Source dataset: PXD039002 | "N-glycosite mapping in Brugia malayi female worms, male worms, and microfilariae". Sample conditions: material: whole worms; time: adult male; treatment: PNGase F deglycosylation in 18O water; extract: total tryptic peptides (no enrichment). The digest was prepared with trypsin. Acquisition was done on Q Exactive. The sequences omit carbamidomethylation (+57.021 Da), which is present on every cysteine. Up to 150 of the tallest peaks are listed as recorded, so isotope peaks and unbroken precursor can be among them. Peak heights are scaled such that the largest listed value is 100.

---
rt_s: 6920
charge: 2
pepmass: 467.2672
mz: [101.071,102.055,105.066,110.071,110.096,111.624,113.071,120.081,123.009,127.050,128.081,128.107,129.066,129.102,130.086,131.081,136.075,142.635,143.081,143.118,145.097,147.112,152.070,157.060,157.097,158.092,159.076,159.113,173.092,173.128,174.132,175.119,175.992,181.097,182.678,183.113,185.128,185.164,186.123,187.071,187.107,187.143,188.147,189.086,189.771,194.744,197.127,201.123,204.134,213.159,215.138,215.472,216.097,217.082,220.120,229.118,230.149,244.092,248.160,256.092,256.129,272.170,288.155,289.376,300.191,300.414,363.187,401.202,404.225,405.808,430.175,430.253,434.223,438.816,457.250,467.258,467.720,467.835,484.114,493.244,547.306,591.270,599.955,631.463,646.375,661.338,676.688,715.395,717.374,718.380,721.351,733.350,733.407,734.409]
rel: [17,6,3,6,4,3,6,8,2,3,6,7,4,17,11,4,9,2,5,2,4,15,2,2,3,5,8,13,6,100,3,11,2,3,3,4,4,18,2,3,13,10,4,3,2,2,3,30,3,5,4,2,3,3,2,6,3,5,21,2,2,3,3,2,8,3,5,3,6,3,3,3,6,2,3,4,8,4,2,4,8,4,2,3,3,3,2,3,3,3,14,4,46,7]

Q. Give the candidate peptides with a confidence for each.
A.
  TVSVLADTK 0.99

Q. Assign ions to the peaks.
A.
129.10: y_1-H2O
130.09: y_1-NH3
147.11: y_1
159.08: int(AD-CO)
159.11: int(VS-CO)
173.13: a_2
174.13: a_2 iso1
183.11: b_2-H2O
185.13: int(LA)
185.16: int(VL-CO)
187.07: int(AD)
187.11: int(VS)
189.09: int(DT-CO)
201.12: b_2
213.16: int(VL)
217.08: int(DT)
230.15: y_2-H2O
248.16: y_2
288.16: b_3
300.19: int(SVL)
363.19: y_3
401.20: int(LADT)
434.22: y_4
547.31: y_5
646.38: y_6
715.40: y_7-H2O
733.41: y_7
734.41: y_7 iso1

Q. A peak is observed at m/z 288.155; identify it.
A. m/z 288.155, ion b_3, the first 3 residues (TVS), charge 1+.

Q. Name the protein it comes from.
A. BMA-WAH-1 (bma-wah-1, A0A0K0JQ16), residues 607 to 615.

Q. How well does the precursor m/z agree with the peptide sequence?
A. The calculated m/z is 467.2662, so the error is +2.1 ppm.

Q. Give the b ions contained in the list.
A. b2 and b3.